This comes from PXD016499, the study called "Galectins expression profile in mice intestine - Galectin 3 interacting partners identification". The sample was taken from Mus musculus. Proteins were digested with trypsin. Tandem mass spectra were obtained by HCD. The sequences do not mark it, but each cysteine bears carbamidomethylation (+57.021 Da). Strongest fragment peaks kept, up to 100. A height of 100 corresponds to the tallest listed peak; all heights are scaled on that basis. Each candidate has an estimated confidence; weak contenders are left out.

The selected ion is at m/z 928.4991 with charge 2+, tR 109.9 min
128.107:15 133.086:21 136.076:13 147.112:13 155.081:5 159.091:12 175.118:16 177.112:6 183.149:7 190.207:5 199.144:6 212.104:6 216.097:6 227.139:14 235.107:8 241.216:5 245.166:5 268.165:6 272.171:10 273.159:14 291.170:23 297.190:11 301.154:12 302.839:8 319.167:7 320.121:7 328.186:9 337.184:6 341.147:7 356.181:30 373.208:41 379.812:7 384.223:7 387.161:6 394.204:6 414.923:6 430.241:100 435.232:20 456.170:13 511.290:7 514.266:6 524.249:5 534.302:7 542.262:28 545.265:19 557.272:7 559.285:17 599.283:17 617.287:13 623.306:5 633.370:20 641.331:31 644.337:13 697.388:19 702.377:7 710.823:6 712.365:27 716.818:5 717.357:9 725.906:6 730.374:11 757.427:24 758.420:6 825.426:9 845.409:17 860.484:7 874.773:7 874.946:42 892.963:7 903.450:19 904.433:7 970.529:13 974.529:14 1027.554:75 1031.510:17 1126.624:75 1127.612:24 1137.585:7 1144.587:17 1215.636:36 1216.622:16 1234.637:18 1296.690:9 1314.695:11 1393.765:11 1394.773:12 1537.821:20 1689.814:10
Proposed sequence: (+42.01)-LYSGPGIVGNVLVDPSAR
Confidence: 70%
Also possible: none in contention
Measured neutral mass: 1854.984 Da
Annotated peaks: 175.12 is y1, 430.24 is y4, 545.27 is y5, 644.34 is y6, 757.43 is y7, 970.53 is y9, 1027.55 is y10, 1126.62 is y11, 1393.77 is y14, 697.39 is y14 2+, 725.91 is y15 2+, 1537.82 is y16, 319.17 is b2, 617.29 is b6, 730.37 is b7, 301.15 is b2-H2O, 542.26 is b5-H2O, 599.28 is b6-H2O, 712.37 is b7-H2O, 128.11 is a1, 291.17 is a2, 702.38 is a7, 155.08 is int(GP), 212.10 is int(GPG), 268.17 is int(PGI), 328.19 is int(LVD), 384.22 is int(IVGN), 136.08 is imm(Y), 1394.77 is y14 iso1